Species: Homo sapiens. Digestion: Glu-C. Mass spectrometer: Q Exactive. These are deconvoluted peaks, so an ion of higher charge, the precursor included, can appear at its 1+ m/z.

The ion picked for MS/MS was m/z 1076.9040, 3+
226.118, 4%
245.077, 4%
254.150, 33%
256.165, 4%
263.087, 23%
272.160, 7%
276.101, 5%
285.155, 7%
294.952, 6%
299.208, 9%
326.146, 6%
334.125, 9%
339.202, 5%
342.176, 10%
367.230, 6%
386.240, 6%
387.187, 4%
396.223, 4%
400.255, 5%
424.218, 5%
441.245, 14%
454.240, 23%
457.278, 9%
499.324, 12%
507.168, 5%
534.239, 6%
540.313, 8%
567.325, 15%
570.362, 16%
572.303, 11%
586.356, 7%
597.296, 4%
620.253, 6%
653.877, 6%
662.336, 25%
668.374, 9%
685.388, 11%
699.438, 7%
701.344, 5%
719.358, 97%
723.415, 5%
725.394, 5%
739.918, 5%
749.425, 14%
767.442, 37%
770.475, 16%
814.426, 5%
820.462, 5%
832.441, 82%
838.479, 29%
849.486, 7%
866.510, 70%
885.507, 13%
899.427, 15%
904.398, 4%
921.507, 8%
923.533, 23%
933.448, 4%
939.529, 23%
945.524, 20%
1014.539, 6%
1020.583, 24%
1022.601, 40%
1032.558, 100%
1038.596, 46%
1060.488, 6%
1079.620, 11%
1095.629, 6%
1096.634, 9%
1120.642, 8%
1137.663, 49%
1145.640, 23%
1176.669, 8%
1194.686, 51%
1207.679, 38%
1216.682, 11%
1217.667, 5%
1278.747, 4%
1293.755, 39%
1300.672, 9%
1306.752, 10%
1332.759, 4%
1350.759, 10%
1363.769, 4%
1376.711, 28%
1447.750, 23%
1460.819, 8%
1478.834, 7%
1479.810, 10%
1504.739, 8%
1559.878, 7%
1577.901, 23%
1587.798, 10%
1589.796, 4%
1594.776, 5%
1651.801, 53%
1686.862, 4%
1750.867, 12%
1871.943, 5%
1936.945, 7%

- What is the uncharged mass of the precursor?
  3227.690 Da, obtained as 3 × (m/z − 1.00728).

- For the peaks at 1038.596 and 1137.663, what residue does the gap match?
  The spacing of 99.067 matches valine (V), whose residue mass is 99.068.

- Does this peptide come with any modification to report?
  Yes, oxidation on M18 and carbamidomethylation on C20.

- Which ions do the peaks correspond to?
  y2 263.087
y3 334.125
y5 534.239
y6 662.336
y7 719.358
y8 832.441
y9 945.524
y10 1032.558
y11 1145.640
y12 1216.682
y13 1376.711
y14 1447.750
y15 1594.776
y16 1651.801
y17 1750.867
b3 272.160
b6 597.296
b7 725.394
b8 838.479
b9 939.529
b10 1038.596
b11 1137.663
b12 1194.686
b13 1293.755
b15 1478.834
b15^2 739.918
b16 1577.901
y2-18 245.077
y7-18 701.344
y8-18 814.426
y10-18 1014.539
y16-64 1587.798
y19-64 1871.943
b3-18 254.150
b8-18 820.462
b9-18 921.507
b10-18 1020.583
b11-17 1120.642
b12-18 1176.669
b14-18 1332.759
b15-18 1460.819
b16-18 1559.878
int. VVG 256.165
int. GM[Oxidation]A 276.101
int. VGQ 285.155
int. LGK 299.208
int. PNN 326.146
int. GVGQ 342.176
int. LGKS 386.240
int. SLAD 387.187
int. KSLA 400.255
int. PNNK 454.240
int. NKIT 457.278
int. PNNKI 567.325
int. PNNKIT 668.374

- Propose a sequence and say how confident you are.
  ATVPNNKITVVGVGQVGM[Oxidation]AC[Carbamidomethyl]AISILGKSLADE, 99%

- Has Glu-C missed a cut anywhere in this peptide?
  Missed sites: 0.

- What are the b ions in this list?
  b3, b6, b7, b8, b9, b10, b11, b12, b13, b15 and b16.

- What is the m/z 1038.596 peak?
  That peak, m/z 1038.596, is b10: the first 10 residues (ATVPNNKITV), charge 1+.

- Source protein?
  L-lactate dehydrogenase B chain (LDHB, P07195), residues 17 to 48.